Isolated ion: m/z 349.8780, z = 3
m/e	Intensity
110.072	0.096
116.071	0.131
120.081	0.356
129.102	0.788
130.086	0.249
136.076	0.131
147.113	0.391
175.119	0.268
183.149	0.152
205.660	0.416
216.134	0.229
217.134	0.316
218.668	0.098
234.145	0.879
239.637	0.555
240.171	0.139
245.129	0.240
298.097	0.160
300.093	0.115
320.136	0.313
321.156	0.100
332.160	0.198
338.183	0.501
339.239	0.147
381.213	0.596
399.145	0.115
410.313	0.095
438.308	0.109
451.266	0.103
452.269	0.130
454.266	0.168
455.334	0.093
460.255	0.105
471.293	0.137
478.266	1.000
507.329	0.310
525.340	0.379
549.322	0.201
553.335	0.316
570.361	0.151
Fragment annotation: {"imm(F)": 120.081, "b2++": 129.102, "y1-NH3": 130.086, "y1": 147.113, "y2-H2O": 216.134, "PF-CO internal": 217.134, "y2": 234.145, "y4++": 239.637, "b2-NH3": 240.171, "PF internal": 245.129, "PFS internal": 332.160, "b3-NH3": 339.239, "y3": 381.213, "b4-NH3": 438.308, "b4": 455.334, "y4-H2O": 460.255, "y4": 478.266, "b5-NH3": 553.335, "b5": 570.361}
Match: KKVVDPFSK - very strong, 99%
PTMs: none
Chemical formula: C49H82N12O13
Monoisotopic mass: 1046.6124 Da
Explained intensity: 62%
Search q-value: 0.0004
Order taken from the database: none

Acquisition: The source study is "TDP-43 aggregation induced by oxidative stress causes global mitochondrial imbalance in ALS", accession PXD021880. Taxonomy: Mus musculus. Peptides were generated by digestion with trypsin. The mass spectrometer used for acquisition was Q Exactive HF. Where isotope peaks gave a fragment's charge, it was converted to its singly charged m/z.